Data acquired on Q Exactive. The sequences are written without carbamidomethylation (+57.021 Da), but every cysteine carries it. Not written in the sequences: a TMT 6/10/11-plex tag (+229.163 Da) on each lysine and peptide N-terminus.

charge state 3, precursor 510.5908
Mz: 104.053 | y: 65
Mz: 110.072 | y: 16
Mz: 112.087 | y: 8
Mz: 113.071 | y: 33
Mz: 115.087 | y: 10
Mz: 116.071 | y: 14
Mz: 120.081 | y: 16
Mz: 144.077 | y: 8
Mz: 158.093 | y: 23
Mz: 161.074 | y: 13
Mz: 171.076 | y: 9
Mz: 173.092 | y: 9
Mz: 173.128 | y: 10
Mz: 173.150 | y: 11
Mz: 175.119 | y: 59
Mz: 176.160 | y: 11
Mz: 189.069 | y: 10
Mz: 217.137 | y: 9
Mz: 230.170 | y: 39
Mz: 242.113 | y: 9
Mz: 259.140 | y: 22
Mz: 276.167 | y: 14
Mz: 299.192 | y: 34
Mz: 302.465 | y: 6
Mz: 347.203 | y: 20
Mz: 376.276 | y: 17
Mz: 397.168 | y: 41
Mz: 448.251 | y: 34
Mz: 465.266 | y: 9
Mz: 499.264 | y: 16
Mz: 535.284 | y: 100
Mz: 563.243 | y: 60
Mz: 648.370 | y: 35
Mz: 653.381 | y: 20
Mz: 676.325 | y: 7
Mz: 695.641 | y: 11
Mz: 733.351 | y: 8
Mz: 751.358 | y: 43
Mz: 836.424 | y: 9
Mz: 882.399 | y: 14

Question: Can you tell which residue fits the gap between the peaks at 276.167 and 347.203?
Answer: Between the peaks lies a gap of 71.036, matching alanine (A), for which the residue mass is 71.037.

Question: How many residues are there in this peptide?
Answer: The peptide is 12 residues long.

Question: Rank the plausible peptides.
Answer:
1. S[+79.9663]PSLGMLSTATR, probability 99%

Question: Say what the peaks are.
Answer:
imm M: 104.053
imm R-NH3: 112.087
y1-NH3: 158.093
internal GM-CO: 161.074
internal TA: 173.092
y1: 175.119
internal GM: 189.069
intact tag: 230.170
y2-NH3: 259.140
y2: 276.167
y3: 347.203
b1: 397.168
y4: 448.251
y5: 535.284
b3-H2O: 563.243
y6: 648.370
b5-H3PO4: 653.381
b4-H2O: 676.325
b5-H2O: 733.351
b5: 751.358
y8: 836.424
b6: 882.399

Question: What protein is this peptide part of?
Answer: Genetic suppressor element 1 (GSE1, Q14687), residues 10 to 21.

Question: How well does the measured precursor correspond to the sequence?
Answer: That is an error of -1.2 ppm, since the calculated m/z is 510.5914.

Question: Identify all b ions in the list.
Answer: b1, b5 and b6.

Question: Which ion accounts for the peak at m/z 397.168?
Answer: m/z 397.168 corresponds to b1, i.e. the first residue (S), charge 1+.